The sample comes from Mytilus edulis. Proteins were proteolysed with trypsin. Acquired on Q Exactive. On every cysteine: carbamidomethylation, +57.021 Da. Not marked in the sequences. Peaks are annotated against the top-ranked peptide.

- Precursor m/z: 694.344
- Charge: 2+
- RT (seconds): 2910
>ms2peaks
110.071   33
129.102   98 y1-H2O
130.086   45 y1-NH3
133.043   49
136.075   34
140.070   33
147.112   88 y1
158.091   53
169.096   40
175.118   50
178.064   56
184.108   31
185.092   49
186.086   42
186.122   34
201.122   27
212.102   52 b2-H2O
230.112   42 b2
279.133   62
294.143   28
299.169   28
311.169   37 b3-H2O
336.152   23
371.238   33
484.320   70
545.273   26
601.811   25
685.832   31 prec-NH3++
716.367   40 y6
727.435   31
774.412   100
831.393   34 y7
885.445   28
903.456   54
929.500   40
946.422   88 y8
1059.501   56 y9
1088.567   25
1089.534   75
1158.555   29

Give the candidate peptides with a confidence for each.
{"QTVLDDNNNNLK": "99%"}